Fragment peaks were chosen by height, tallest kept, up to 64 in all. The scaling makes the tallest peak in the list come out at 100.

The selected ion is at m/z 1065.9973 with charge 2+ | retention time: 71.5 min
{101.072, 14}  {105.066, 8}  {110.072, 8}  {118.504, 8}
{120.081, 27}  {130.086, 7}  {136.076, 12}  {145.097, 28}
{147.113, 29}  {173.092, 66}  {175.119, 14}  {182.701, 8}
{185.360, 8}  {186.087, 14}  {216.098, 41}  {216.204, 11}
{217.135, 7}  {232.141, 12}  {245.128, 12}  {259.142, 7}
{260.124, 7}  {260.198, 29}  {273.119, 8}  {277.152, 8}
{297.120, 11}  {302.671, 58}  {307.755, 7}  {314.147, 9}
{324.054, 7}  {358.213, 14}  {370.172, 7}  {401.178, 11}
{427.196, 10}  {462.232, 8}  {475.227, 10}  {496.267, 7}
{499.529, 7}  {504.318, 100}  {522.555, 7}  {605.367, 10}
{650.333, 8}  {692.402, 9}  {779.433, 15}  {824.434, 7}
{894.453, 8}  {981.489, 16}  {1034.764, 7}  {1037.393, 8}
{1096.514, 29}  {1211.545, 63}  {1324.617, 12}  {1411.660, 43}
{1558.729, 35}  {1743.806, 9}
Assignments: 147.113: y_1 | 260.198: y_2 | 504.318: y_4 | 605.367: y_5 | 692.402: y_6 | 779.433: y_7 | 894.453: y_8 | 981.489: y_9 | 1096.514: y_10 | 1211.545: y_11 | 1324.617: y_12 | 1411.660: y_13 | 1558.729: y_14 | 1743.806: y_16 | 173.092: b_2 | 260.124: b_3 | 130.086: y_1-NH3 | 370.172: b_4-H2O | 427.196: b_5-H2O | 145.097: a_2 | 186.087: internal-QG | 216.098: internal-SQ | 217.135: internal-PF-CO | 245.128: internal-PF | 273.119: internal-SQG | 314.147: internal-QGQ | 358.213: internal-PFI | 401.178: internal-SQGQ | 101.072: Q immonium | 120.081: F immonium
Plausible peptides:
  TASQGQFSIDDSDSSTPFIK (prob. 99%)
Mods: none; Elemental formula: C91H139N23O36; Monoisotopic mass: 2129.9753 Da; Share of listed intensity explained: 73%; Backbone bonds with an ion: 16 of 19; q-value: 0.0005; Neutral mass: 2129.980 Da; Order taken from the database: T1-A2, G5-Q6, P17-F18

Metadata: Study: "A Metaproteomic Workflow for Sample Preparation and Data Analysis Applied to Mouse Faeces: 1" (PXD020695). The proteins had been digested by trypsin. These are HCD spectra acquired on Q Exactive HF.